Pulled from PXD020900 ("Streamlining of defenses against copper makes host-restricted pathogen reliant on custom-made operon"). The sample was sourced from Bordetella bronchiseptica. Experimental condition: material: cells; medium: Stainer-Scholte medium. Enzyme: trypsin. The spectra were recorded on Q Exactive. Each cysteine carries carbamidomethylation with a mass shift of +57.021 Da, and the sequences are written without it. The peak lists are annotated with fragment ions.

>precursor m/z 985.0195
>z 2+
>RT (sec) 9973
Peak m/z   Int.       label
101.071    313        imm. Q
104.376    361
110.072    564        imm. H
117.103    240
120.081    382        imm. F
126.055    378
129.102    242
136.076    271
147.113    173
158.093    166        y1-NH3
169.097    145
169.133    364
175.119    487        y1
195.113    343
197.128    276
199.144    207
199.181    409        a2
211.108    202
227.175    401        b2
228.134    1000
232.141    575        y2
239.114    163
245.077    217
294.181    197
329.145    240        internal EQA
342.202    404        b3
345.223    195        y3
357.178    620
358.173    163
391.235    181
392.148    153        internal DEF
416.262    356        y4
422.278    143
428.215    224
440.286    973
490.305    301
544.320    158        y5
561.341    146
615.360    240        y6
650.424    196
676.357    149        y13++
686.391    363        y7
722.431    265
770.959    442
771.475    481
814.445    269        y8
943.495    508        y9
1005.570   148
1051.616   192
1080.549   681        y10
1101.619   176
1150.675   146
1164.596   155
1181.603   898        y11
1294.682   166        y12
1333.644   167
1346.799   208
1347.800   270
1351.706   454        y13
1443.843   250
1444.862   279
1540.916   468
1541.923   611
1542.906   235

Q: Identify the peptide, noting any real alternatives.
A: LLDEFGLTHEQAAQAIGR [90%]
Another precursor seems to contribute: VQEAPPPVVATTQPLPPVK, charge 2, m/z 984.56; its peaks: y1 147.113, b2 228.134, b3 357.178, b4 428.215, y4 440.286, y6 650.424, y10 1051.616, y11 1150.675, y13 1346.799, y15 1540.916